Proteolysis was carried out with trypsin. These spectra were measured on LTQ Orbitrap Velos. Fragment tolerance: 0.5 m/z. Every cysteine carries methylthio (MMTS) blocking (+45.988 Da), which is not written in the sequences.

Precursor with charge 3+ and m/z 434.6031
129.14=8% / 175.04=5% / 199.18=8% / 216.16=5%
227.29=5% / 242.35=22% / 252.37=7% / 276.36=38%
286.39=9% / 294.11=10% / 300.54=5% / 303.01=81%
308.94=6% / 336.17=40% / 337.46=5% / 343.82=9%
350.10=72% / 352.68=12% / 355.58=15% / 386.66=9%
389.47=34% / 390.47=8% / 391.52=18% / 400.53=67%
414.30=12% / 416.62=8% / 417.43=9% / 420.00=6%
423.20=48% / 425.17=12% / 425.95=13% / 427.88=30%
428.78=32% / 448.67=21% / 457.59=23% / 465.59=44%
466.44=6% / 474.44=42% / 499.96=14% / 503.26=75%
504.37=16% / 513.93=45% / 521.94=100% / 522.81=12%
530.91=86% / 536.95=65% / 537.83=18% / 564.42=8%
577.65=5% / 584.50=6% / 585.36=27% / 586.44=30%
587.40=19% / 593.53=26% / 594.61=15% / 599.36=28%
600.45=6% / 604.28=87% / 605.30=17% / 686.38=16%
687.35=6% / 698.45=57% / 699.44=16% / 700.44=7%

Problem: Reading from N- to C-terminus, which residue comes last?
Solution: It is arginine (R).

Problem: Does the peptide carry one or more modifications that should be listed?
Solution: None to report.

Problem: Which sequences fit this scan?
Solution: LKIPFVTNITR
Confidence in the match: 99%

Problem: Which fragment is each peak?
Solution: 604.28 (y5); 530.91 (y9++); 303.01 (y5++); 503.26 (y4); 350.10 (b6++); 400.53 (b7++); 698.45 (b6); 513.93 (b9++); 474.44 (y8++); 428.78 (prec-H2O+++); 599.36 (b5); 457.59 (b8++); 605.30 (y5 isotope); 699.44 (b6 isotope); 504.37 (y4 isotope); 686.38 (y6-NH3); 425.95 (y7++); 352.68 (y6++); 564.42 (b10++); 252.37 (y4++); 600.45 (b5 isotope); 687.35 (y6-NH3 isotope); 175.04 (y1)

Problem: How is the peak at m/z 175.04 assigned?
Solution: m/z 175.04 is assigned as y1, that is, the last residue (R), charge 1+.

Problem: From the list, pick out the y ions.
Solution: y1, y4, y5, y6, y7, y8 and y9.

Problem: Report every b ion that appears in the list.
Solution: b5, b6, b7, b8, b9 and b10.

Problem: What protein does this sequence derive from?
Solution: Nucleolin-like protein (BEMITA_LOCUS8247, A0A7S5LJW4), residues 290 to 300.